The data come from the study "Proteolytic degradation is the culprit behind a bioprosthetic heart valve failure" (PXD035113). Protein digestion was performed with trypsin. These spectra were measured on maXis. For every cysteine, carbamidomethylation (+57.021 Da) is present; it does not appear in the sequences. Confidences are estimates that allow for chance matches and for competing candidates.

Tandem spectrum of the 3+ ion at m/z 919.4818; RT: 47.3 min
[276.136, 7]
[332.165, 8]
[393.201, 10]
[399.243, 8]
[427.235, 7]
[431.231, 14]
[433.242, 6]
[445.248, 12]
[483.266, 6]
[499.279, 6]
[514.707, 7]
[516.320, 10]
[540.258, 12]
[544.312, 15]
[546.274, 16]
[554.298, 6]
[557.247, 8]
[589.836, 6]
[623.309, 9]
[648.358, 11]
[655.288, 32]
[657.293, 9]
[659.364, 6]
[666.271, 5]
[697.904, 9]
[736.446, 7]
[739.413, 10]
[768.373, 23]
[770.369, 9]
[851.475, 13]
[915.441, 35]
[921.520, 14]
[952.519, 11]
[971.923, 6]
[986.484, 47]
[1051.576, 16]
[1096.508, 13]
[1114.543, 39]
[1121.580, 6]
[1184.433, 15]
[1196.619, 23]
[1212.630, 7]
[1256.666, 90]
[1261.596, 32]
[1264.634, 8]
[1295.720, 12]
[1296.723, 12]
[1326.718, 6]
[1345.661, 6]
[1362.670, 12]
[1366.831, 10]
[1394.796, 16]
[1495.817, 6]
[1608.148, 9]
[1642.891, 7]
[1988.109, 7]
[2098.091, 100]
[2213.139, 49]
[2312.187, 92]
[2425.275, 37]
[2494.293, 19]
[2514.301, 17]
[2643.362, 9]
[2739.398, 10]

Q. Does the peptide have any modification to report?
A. No, none to report.

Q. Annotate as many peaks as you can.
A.
540.258	y4
655.288	y5 +D
768.373	y6 +I
915.441	y7 +F
986.484	y8 +A
1114.543	y9 +Q
1261.596	y10 +F
1362.670	y11 +T
2098.091	y18
2213.139	y19 +D
2312.187	y20 +V
2425.275	y21 +I
1256.666	y22²⁺ +S
2643.362	y23 +M
332.165	b3 +IMS
445.248	b4 +I
544.312	b5 +V
1295.720	b12
648.358	b12²⁺
1394.796	b13 +V
697.904	b13²⁺
1495.817	b14 +T
1642.891	b15 +F
1051.576	b19²⁺
1096.508	y9-H2O
2494.293	y22-H2O
427.235	b4-H2O
739.413	b14-H2O²⁺
516.320	a5
276.136	internal FQ
431.231	internal MSIV
1296.723	b12+i

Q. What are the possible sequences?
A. IMSIVDPNRLGVVTFQAFIDFMSR
ID confidence: almost certain, 99%